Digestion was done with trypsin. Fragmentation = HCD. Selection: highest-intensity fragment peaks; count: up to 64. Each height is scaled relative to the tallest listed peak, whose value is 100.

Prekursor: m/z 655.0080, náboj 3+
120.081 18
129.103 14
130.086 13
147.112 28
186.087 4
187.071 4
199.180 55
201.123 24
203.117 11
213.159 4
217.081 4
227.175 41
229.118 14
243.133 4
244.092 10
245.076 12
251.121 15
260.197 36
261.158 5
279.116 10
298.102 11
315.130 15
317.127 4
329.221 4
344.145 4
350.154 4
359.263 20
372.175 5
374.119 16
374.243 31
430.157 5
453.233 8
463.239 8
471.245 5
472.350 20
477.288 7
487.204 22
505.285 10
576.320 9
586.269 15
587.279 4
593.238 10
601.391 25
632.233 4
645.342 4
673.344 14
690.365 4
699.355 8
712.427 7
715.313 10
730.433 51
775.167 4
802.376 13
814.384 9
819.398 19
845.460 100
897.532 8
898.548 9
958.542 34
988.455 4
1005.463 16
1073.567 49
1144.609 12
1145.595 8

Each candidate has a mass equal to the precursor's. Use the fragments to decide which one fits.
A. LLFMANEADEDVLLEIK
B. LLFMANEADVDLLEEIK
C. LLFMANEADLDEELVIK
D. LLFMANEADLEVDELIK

Best fit: C
Matches among the b and y ions: 12 for A, 12 for B, 17 for C and 13 for D.

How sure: 99%
Fragment assignments:
120.081 imm(F)
129.103 y1-H2O+
130.086 y1-NH3+
147.112 y1+
186.087 int AN
187.071 int AD
199.180 a2+
201.123 int DL-CO
213.159 int LV
217.081 int DE-CO
227.175 b2+
229.118 int DL
243.133 int EL
244.092 int NE
245.076 int DE
251.121 int FM-CO
260.197 y2+
261.158 int LF
279.116 int FM
315.130 int ANE
317.127 int MAN
344.145 int DLD
350.154 int FMA
359.263 y3+
372.175 int EEL
374.119 int DEE
374.243 b3+
430.157 int NEAD
463.239 int LFMA
471.245 int EELV
472.350 y4+
477.288 a4+
487.204 int LDEE
505.285 b4+
576.320 b5+
601.391 y5+
673.344 b6-NH3+
690.365 b6+
712.427 y6-H2O+
730.433 y6+
802.376 b7-NH3+
819.398 b7+
845.460 y7+
958.542 y8+
988.455 b9-NH3+
1005.463 b9+
1073.567 y9+
1144.609 y10+